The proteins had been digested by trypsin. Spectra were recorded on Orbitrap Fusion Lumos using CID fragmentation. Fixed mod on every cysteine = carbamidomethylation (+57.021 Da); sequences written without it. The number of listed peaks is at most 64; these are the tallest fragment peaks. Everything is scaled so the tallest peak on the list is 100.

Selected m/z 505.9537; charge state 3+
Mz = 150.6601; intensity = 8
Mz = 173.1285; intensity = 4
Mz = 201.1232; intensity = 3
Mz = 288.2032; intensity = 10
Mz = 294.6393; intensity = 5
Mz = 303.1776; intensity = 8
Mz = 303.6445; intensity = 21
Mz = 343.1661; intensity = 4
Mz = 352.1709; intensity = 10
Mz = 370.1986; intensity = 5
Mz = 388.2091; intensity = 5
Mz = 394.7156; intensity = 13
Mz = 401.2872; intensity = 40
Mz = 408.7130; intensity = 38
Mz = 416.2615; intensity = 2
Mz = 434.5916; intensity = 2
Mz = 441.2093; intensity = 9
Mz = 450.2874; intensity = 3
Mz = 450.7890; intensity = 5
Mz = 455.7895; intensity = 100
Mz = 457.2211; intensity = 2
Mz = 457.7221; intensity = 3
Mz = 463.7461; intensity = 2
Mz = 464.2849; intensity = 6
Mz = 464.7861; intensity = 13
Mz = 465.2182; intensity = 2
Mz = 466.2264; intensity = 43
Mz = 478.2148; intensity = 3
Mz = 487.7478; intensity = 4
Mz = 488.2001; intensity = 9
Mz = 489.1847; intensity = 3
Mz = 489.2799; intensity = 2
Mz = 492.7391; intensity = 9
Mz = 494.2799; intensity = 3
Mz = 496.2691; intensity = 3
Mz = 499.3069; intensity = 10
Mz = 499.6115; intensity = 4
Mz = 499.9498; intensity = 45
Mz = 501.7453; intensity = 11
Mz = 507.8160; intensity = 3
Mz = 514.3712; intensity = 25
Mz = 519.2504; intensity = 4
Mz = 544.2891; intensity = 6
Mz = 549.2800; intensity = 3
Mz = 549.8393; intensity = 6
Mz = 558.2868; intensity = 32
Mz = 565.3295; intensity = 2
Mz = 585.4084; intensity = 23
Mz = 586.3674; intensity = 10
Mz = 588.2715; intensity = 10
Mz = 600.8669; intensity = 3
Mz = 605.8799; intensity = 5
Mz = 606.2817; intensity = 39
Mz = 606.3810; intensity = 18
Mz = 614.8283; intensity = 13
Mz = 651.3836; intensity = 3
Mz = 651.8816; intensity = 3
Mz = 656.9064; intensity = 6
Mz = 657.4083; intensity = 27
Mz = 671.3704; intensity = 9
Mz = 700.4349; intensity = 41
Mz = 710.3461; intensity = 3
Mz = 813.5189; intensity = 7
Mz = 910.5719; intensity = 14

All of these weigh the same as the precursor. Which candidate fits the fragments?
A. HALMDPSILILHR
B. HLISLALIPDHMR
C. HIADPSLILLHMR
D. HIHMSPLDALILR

Answer D: HIHMSPLDALILR. b and y ions that find a matching peak: 1 for A, 1 for B, 1 for C and 20 for D.

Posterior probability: 0.99
Annotation: 288.2032 [y2]; 294.6393 [b5-18(2+)]; 303.6445 [b5(2+)]; 343.1661 [b6-18(2+)]; 352.1709 [b6(2+)]; 370.1986 [b3-18]; 388.2091 [b3]; 401.2872 [y3]; 408.7130 [b7(2+)]; 455.7895 [y8(2+)]; 457.2211 [b8-18(2+)]; 457.7221 [b8-18(2+) isotope]; 466.2264 [b8(2+)]; 492.7391 [b9-18(2+)]; 499.3069 [y9(2+)]; 499.9498 [prec-18(3+)]; 501.7453 [b9(2+)]; 514.3712 [y4]; 519.2504 [b4]; 549.2800 [b10-18(2+)]; 558.2868 [b10(2+)]; 585.4084 [y5]; 588.2715 [b5-18]; 606.2817 [b5]; 614.8283 [b11(2+)]; 671.3704 [b12(2+)]; 700.4349 [y6]; 813.5189 [y7]; 910.5719 [y8]